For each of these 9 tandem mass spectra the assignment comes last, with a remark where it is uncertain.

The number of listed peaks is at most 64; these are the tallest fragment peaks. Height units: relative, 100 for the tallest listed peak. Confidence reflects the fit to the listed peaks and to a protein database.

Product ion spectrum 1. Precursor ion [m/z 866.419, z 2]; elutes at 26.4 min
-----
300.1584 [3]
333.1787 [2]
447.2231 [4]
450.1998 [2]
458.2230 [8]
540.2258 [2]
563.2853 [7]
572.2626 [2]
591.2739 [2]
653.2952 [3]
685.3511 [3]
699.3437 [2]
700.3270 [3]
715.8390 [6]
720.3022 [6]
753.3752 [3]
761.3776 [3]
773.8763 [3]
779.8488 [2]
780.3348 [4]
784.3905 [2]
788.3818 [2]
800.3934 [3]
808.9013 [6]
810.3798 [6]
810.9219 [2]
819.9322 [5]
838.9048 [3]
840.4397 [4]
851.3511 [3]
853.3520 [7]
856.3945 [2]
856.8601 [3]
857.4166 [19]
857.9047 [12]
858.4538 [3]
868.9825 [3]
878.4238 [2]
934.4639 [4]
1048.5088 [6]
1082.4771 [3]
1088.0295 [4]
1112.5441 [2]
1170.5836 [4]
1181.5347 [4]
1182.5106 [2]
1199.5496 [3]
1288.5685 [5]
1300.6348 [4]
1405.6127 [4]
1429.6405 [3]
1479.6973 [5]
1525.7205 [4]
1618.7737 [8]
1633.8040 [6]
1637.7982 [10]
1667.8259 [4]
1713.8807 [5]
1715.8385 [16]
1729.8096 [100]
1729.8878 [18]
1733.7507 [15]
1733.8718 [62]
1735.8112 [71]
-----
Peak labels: none made
Candidate: not identified
Neutral mass: 1730.823 Da

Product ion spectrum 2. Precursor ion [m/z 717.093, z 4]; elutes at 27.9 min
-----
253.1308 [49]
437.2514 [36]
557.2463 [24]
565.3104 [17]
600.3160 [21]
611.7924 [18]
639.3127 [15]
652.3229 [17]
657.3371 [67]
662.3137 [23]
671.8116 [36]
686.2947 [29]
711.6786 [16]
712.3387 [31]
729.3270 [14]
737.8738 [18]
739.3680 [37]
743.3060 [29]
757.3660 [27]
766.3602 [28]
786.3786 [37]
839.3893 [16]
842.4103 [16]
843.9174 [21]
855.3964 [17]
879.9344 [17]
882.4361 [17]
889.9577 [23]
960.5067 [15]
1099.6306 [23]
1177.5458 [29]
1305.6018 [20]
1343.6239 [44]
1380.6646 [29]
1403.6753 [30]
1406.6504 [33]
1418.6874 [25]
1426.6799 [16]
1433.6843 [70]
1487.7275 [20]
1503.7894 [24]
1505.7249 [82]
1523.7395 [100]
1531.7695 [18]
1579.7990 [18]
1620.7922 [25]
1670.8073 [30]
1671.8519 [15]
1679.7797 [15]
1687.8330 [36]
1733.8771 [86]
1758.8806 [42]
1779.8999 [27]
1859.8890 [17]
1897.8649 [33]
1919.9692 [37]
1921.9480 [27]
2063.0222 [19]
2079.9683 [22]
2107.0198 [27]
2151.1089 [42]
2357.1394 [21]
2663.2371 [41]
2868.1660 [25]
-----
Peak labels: none made
Candidate: no reliable match
Neutral mass: 2864.343 Da

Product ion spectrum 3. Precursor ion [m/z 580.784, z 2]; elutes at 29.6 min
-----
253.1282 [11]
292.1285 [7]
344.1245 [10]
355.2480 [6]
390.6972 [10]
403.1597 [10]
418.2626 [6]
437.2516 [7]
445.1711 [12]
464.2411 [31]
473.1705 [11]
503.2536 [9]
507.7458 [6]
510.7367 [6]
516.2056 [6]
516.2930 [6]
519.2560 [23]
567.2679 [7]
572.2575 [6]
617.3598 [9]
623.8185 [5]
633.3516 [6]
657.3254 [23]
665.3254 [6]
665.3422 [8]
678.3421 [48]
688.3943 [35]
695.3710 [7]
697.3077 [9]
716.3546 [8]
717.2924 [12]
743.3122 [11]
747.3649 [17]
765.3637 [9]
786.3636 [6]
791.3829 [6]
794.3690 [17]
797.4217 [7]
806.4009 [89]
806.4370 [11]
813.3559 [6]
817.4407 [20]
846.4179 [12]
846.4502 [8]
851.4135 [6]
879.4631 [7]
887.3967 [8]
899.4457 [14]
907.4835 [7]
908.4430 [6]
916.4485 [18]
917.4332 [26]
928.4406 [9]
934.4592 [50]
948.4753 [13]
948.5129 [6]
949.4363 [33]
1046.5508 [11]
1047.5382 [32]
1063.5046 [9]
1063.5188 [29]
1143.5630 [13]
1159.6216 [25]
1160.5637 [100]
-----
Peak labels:
precursor	1160.5637
y6	688.3943
y7	817.4407
b4	473.1705
b3	344.1245
y5	617.3598
precursor-NH3^2	572.2575
Candidate: MDPEAVELEK (30%)
Neutral mass: 1159.553 Da

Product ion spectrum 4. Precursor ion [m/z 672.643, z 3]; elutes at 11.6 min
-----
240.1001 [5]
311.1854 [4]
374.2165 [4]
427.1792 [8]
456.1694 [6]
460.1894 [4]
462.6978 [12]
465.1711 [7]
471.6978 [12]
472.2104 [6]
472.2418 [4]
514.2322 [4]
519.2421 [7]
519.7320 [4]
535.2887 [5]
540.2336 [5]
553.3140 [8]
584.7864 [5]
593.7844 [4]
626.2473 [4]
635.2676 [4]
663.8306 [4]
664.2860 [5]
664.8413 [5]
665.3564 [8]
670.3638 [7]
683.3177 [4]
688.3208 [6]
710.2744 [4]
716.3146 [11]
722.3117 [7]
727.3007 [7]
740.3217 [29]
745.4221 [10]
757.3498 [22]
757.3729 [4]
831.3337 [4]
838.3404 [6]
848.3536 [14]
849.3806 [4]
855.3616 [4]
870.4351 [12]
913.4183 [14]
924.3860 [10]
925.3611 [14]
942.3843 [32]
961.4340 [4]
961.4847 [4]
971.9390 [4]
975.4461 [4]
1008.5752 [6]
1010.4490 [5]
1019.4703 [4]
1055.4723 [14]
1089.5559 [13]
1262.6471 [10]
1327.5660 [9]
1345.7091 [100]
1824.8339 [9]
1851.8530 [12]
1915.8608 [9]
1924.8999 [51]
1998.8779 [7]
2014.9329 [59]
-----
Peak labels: none made
Candidate: none found
Neutral mass: 2014.907 Da

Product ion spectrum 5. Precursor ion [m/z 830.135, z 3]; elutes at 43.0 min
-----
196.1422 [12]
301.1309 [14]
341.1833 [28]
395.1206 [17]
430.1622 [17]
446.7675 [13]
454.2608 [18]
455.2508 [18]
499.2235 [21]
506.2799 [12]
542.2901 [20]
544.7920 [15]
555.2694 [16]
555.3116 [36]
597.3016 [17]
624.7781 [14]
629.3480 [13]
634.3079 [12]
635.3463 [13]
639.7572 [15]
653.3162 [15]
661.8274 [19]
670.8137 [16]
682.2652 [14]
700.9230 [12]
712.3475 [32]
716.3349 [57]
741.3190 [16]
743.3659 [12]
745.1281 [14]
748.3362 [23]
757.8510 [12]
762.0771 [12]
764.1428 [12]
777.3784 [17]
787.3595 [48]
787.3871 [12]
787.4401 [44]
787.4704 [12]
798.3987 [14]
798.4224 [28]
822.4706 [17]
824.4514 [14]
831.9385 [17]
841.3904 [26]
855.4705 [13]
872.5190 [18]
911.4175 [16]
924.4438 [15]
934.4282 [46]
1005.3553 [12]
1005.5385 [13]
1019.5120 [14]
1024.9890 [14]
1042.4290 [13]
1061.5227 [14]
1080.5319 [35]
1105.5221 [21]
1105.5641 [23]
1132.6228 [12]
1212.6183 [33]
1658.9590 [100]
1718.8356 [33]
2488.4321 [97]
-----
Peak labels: none made
Candidate: not identified
Neutral mass: 2487.383 Da

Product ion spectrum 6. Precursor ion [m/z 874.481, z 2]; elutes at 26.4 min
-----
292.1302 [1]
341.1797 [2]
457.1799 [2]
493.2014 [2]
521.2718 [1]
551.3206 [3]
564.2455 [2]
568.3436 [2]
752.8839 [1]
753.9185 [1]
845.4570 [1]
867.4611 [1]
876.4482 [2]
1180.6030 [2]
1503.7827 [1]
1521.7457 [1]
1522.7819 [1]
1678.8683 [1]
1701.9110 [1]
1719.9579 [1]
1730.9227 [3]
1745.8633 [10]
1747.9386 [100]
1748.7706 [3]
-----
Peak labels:
precursor	1747.9386
y15-H2O^2	752.8839
y8	867.4611
y15	1522.7819
Candidate: KPSSPSLSPLMGFGSKK (55%)
Neutral mass: 1746.947 Da

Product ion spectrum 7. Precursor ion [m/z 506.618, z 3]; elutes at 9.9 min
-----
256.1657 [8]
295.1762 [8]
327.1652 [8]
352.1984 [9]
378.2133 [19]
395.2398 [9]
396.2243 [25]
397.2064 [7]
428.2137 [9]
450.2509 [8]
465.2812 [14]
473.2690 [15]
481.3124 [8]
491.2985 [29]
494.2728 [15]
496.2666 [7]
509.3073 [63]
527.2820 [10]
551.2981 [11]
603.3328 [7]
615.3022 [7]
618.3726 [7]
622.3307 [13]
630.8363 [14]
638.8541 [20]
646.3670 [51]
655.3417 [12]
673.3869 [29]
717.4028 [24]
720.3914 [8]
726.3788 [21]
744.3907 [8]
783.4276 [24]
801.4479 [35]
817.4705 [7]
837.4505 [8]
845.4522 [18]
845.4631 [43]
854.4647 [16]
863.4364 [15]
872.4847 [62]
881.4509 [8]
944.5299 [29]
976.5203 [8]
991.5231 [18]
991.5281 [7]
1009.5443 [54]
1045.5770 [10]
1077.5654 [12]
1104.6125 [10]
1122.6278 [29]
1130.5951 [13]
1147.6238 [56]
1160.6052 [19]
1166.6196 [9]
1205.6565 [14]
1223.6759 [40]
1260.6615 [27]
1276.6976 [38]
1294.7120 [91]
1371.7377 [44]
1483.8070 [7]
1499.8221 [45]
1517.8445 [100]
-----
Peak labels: none made
Candidate: none found
Neutral mass: 1516.832 Da

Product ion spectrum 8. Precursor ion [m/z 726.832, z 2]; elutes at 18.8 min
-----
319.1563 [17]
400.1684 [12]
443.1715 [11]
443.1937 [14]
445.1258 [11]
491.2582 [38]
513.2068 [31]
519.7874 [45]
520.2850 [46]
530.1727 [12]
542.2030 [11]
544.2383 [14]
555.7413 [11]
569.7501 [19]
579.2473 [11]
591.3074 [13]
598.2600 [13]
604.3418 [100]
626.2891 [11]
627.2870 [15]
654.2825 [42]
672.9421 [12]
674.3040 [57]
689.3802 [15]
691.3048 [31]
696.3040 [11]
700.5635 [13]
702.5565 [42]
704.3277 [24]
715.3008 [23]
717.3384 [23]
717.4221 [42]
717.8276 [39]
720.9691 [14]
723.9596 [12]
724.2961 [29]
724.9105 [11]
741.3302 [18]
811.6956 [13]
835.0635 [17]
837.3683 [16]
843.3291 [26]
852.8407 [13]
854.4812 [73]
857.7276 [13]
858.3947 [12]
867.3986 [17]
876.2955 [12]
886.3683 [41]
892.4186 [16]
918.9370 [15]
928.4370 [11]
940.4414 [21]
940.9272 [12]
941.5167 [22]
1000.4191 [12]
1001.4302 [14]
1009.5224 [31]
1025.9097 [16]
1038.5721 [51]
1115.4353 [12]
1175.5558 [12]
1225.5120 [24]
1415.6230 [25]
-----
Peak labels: none made
Candidate: no reliable match
Neutral mass: 1451.649 Da

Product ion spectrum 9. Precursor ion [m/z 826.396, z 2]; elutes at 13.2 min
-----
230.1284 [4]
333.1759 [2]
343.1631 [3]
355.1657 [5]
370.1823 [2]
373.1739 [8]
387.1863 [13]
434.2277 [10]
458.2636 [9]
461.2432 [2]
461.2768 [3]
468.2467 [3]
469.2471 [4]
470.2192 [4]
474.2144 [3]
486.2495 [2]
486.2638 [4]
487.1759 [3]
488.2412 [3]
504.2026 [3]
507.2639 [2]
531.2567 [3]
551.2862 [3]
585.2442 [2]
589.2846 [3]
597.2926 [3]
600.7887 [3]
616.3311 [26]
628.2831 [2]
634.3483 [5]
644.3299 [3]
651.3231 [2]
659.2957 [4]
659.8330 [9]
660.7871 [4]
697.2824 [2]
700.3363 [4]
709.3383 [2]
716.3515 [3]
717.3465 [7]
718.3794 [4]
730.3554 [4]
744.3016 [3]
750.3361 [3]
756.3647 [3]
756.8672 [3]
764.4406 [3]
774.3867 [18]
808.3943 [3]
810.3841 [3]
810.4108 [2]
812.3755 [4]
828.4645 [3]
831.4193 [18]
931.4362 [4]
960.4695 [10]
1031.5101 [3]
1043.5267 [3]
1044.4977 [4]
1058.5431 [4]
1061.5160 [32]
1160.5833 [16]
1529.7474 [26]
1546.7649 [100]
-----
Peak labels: none made
Candidate: not identified
Neutral mass: 1650.777 Da

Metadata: The sample analysed here came from Mus musculus. The sample: material: bone marrow myeloma cells; treatment: immunoprecipitation with anti-YBX1 antibody; extract: YBX1 immunoprecipitate, in-gel trypsin digest. Proteins were cut into peptides with trypsin. For these measurements the instrument was Q Exactive HF and fragmentation was done by CID.